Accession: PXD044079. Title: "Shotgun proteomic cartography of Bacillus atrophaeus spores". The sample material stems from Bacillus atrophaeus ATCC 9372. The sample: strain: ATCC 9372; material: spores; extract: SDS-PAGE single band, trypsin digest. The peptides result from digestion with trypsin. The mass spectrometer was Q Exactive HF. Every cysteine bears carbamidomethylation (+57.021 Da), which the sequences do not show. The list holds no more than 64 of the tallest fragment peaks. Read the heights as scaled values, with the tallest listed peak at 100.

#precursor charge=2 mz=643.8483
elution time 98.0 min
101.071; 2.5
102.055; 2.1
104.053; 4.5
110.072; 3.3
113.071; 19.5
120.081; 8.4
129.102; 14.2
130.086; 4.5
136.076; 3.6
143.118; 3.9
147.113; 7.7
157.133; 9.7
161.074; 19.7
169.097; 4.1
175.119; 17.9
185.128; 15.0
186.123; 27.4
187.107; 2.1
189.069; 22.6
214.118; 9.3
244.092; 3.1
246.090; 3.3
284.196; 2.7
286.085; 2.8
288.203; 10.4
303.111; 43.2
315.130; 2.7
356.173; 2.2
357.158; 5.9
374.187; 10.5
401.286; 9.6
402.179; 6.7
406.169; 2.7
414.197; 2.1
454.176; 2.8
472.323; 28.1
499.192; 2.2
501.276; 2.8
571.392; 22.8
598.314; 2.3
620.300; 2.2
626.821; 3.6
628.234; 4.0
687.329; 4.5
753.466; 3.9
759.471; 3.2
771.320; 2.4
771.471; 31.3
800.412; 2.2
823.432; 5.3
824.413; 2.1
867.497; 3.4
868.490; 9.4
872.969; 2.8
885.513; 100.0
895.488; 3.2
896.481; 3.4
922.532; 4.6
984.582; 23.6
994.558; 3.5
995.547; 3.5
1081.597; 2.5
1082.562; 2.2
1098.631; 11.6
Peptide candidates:
#1 GMNVNEAVALIR: secure, 99%
Modified residues: none; Elemental formula: C54H95N17O17S; Theoretical neutral mass: 1285.6813 Da; Error: +0.6 ppm; Intensity explained: 77%; Cleavages seen: 9 of 11; Source protein: Carboxy-terminal processing protease (BATR1942_08490, A0ABM5LXJ9); Measured neutral mass: 1285.682 Da
Assignments:
* 175.119 = y1
* 288.203 = y2
* 401.286 = y3
* 472.323 = y4
* 571.392 = y5
* 771.471 = y7
* 885.513 = y8
* 984.582 = y9
* 1098.631 = y10
* 189.069 = b2
* 303.111 = b3
* 402.179 = b4
* 753.466 = y7-H2O
* 867.497 = y8-H2O
* 868.490 = y8-NH3
* 1081.597 = y10-NH3
* 286.085 = b3-NH3
* 499.192 = b5-NH3
* 628.234 = b6-NH3
* 161.074 = a2
* 374.187 = a4
* 157.133 = int(AL-CO)
* 185.128 = int(AL)
* 186.123 = int(NV-CO)
* 214.118 = int(NV)
* 244.092 = int(NE)
* 246.090 = int(MN)
* 284.196 = int(VAL)
* 315.130 = int(NEA)
* 414.197 = int(VNEA)
* 102.055 = imm E
* 104.053 = imm M